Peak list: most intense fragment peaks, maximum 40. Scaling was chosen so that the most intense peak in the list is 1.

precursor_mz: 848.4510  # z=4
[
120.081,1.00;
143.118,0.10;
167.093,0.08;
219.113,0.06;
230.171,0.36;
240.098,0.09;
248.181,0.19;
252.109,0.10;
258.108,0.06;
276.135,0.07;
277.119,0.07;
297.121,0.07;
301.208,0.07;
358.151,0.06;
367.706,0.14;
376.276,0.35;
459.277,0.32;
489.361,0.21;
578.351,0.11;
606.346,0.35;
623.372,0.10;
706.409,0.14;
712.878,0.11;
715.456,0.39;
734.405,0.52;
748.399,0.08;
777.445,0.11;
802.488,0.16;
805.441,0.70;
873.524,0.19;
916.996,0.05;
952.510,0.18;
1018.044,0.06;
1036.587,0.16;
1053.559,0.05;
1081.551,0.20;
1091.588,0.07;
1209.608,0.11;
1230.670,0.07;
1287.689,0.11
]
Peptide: [+229.1629]-AGTFQAFEQFGQQLLAHGH[+57.0215]YASPEIK[+229.1629] (75%) or [+229.1629]-AGTFQAFEQFGQQLLAH[+57.0215]GHYASPEIK[+229.1629] (15%)
Protein: Spectrin alpha chain, non-erythrocytic 1 (Sptan1, P16546)
Protein positions: 1392-1417
Matched peaks, assuming the first: 120.081 = imm(F); 219.113 = int. AF; 230.171 = intact tag; 240.098 = int. EQ-H2O; 252.109 = int. GH[+57.0215]; 258.108 = int. EQ; 276.135 = int. FQ; 277.119 = int. FE; 301.208 = b1; 358.151 = int. H[+57.0215]Y; 376.276 = y1; 459.277 = b3; 489.361 = y2; 578.351 = a4; 606.346 = b4; 706.409 = a5; 712.878 = y10++; 715.456 = y4; 734.405 = b5; 748.399 = y11++; 777.445 = a6; 802.488 = y5; 805.441 = b6; 873.524 = y6; 916.996 = y14-NH3++; 952.510 = b7; 1018.044 = y16++; 1036.587 = y7; 1053.559 = a8; 1081.551 = b8; 1091.588 = y17++; 1209.608 = b9; 1230.670 = y8; 1287.689 = y9

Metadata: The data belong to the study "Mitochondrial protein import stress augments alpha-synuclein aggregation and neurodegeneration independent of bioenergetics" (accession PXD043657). Source organism: Mus musculus. Sample conditions: material: spinal cord, Triton X-100 insoluble fraction; extract: 0.5% Triton X-100 insoluble fraction. Enzymatic digestion was performed using trypsin. The data come from Orbitrap Fusion Lumos.